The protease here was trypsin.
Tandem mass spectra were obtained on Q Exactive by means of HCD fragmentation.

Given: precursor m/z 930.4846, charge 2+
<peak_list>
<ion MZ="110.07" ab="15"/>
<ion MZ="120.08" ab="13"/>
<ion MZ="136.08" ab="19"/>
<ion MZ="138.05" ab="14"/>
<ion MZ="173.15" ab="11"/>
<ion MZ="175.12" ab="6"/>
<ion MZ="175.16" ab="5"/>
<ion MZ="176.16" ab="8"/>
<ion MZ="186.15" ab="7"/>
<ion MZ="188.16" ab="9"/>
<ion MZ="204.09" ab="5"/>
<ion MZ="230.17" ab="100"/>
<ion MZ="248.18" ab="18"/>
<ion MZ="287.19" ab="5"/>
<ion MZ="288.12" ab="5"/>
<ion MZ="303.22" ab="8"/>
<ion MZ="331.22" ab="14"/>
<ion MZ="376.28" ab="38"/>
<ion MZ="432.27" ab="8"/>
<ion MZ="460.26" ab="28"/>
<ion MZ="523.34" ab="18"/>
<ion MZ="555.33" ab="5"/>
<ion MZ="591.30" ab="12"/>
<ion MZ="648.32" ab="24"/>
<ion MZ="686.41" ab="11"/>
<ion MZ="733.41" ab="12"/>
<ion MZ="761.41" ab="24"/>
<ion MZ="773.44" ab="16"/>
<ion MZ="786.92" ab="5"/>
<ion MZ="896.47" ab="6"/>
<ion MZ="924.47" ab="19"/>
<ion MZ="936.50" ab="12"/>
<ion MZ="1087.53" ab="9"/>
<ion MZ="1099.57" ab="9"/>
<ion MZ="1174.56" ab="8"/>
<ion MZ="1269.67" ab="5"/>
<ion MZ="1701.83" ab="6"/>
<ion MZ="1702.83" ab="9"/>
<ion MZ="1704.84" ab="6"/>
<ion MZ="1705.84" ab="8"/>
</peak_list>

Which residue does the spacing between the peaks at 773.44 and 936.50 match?
The peaks are 163.06 apart, matching tyrosine (Y) with residue mass 163.06.

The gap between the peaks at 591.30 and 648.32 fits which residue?
Gap 57.02: glycine (G), residue mass 57.02.

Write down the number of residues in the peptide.
Length: 11 residues.

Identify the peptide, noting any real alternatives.
#1 [TMT6plex]-TEMGLYYSYFK[TMT6plex] (confidence 0.99)

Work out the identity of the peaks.
y(1) at 376.28, y(2) at 523.34, y(3) at 686.41, y(4) at 773.44, y(5) at 936.50, y(6) at 1099.57, y(8) at 1269.67, b(1) at 331.22, b(2) at 460.26, b(3) at 591.30, b(4) at 648.32, b(5) at 761.41, b(6) at 924.47, b(7) at 1087.53, b(8) at 1174.56, a(1) at 303.22, a(2) at 432.27, a(5) at 733.41, a(6) at 896.47, imm F at 120.08, imm Y at 136.08, intact tag at 230.17

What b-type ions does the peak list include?
b1, b2, b3, b4, b5, b6, b7 and b8.

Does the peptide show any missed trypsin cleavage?
There are none.

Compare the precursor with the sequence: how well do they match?
The deviation from the calculated m/z of 930.4863 is -1.9 ppm.